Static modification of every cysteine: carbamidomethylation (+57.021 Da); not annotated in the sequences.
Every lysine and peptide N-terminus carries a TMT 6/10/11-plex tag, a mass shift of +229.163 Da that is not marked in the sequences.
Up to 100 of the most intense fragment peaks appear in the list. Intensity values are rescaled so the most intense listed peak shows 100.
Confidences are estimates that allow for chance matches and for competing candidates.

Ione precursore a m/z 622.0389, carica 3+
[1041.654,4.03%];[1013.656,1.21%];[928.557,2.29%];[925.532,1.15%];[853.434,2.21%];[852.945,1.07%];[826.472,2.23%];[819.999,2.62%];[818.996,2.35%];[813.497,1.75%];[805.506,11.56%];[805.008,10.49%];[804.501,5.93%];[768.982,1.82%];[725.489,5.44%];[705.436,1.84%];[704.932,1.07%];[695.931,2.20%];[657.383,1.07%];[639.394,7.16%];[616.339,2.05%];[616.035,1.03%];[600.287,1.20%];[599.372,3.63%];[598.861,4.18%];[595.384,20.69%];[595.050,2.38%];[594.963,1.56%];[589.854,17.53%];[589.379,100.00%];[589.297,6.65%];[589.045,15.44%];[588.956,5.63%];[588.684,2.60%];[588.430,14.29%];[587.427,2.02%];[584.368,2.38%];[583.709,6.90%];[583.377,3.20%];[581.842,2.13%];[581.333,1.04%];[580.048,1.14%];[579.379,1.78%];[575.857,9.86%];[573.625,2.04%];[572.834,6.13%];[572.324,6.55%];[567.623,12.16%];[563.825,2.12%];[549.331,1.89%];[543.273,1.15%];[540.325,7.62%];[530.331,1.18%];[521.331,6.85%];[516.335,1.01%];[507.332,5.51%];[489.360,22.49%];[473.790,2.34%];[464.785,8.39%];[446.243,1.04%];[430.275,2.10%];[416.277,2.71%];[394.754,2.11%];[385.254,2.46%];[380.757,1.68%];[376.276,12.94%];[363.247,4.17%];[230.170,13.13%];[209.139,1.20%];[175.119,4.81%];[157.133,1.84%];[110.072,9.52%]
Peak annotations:
376.276  y1 +K
489.360  y2 +L
588.430  y3 +V
725.489  y4 +H
363.247  y4^2
587.427  b1 +K
394.754  b3^2 +NS
430.275  b4^2 +A
928.557  b5-H3PO4
464.785  b5-H3PO4^2
1041.654  b6-H3PO4
521.331  b6-H3PO4^2
589.854  b7-H3PO4^2
639.394  b8-H3PO4^2
695.931  b9-H3PO4^2
589.379  prec-H3PO4^3
616.035  prec-H2O^3
110.072  imm. H
230.170  cleaved tag
Putative peptide: KNSAS[Phospho]LHVLK 98%
Error: -0.2 ppm; Matched intensity: 53%; Cleavages seen: 7 of 9; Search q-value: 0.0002; From protein: Solute carrier organic anion transporter family member 1B2 (Slco1b2, Q9JJL3); Location: 286-295; Residues whose order the peaks leave open: N2-S3, S5-L6

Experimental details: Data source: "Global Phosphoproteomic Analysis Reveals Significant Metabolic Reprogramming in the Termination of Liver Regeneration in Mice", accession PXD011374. Biological source: Mus musculus. Recorded for this sample: material: liver; extract: phosphopeptides (IMAC enrichment). Cleaved with trypsin. Mass spectrometer: Q Exactive Plus. Fragmentation method: HCD.